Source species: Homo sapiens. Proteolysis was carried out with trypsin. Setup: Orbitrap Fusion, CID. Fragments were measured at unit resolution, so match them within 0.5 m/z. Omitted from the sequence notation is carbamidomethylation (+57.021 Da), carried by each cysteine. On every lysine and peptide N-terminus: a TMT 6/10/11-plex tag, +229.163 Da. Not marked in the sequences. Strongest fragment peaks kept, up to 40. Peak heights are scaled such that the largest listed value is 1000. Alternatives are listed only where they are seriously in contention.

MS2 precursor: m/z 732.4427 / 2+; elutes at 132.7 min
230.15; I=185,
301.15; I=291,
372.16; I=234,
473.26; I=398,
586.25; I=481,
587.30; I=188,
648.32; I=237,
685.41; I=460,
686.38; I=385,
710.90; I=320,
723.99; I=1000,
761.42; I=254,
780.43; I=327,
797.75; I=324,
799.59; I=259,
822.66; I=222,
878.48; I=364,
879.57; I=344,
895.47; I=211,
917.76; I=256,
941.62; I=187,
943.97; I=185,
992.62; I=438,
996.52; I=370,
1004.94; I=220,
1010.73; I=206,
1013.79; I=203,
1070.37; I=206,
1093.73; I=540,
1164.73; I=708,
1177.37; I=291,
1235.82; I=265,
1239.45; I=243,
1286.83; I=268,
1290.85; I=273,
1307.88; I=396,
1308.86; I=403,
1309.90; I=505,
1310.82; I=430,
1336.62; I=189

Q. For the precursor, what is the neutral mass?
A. Result 1462.871 Da; calc: (m/z − 1.00728) × 2.

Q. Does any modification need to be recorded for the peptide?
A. Modifications to report: none.

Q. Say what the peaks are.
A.
| m/z | ion |
|---|---|
| 878.48 | y7 |
| 301.15 | b1 |
| 372.16 | b2 |
| 473.26 | b3 |
| 586.25 | b4 |
| 685.41 | b5 |
| 648.32 | y5-H2O |
| 761.42 | y6-H2O |
| 996.52 | b8-NH3 |
| 587.30 | b4 isotope |

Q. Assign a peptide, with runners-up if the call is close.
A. AATIVLQSYLR
Probability: 98%

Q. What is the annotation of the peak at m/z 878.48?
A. m/z 878.48, ion y7, the last 7 residues (VLQSYLR), charge 1+.

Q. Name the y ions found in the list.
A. y7.

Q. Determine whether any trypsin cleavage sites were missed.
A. No, none.

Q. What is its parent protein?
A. Unconventional myosin-Va (MYO5A, Q9Y4I1), residues 839 to 849.